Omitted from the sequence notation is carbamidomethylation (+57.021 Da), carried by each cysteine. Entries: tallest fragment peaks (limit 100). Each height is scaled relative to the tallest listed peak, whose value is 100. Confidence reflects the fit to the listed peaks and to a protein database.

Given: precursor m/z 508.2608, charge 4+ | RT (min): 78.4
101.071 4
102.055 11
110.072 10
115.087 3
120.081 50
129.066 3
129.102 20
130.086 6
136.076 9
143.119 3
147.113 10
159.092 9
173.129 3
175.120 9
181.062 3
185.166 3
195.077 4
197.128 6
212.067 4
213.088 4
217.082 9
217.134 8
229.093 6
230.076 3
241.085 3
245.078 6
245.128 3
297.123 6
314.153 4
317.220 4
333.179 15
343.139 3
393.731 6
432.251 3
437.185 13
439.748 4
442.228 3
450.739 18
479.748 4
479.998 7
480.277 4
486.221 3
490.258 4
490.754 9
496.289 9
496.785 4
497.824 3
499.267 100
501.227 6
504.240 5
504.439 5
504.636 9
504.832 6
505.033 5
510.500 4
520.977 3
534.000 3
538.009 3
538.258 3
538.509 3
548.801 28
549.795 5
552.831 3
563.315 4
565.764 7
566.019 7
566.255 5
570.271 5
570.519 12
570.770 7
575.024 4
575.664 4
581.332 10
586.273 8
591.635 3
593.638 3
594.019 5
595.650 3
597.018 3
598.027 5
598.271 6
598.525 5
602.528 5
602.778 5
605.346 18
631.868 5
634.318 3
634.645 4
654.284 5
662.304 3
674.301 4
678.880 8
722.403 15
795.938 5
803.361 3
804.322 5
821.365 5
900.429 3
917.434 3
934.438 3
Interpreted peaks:
  175.120 y1 +R
  450.739 y7++
  499.267 y8++ +P
  333.179 y8+++
  548.801 y9++ +V
  605.346 y10++ +L
  678.880 y11++ +F
  722.403 y12++ +S
  795.938 y13++ +F
  563.315 y14+++ +P
  229.093 b2 +NN
  343.139 b3 +N
  674.301 b6 +PFS
  821.365 b7 +F
  934.438 b8 +L
  442.228 y7-NH3++
  490.258 y8-H2O++
  490.754 y8-NH3++
  212.067 b2-NH3
  803.361 b7-H2O
  804.322 b7-NH3
  917.434 b8-NH3
  197.128 int(VP)
  217.082 int(ES)
  217.134 int(PF-CO)
  245.128 int(PF)
  101.071 Imm-Q
  102.055 Imm-E
  120.081 Imm-F
Match: NNNPFSFLVPPQESQRR (very high, 99%)
Modified residues: none | Elemental formula: C89H136N28O27 | Calculated monoisotopic mass: 2029.0130 Da | Precursor error: +0.6 ppm | Explained intensity: 50% | Bond coverage: 10 of 16 | Precursor neutral mass: 2029.014 Da

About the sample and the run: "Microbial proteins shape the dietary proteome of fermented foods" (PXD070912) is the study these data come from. Sample details: material: tempeh; extract: SDS lysate, S-Trap tryptic peptides. Proteins were cut into peptides with trypsin. Instrument: Orbitrap Exploris 480; fragmentation: HCD.